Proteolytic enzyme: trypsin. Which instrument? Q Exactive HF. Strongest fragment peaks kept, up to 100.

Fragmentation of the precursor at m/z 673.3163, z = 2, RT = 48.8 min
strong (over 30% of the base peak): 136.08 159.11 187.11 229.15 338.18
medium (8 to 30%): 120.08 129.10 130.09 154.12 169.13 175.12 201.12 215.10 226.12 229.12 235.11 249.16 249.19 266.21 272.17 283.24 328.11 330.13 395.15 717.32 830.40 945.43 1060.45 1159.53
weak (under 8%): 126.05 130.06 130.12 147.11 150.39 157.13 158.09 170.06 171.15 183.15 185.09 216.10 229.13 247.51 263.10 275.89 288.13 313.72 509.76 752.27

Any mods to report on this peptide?
No, there is none to report.

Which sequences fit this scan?
SVVDDLTYDYR 99%

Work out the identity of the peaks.
136.08: immonium Y, 158.09: y1-17, 159.11: a2, 175.12: y1, 187.11: b2, 201.12: internal DL-28, 215.10: internal VD, 229.12: internal DL, 330.13: internal VDD, 338.18: y2, 717.32: y5, 830.40: y6, 945.43: y7, 1060.45: y8, 1159.53: y9

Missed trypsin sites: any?
Zero.

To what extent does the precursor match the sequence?
The computed m/z is 673.3172; the error is therefore -1.3 ppm.

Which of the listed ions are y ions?
y1, y2, y5, y6, y7, y8 and y9.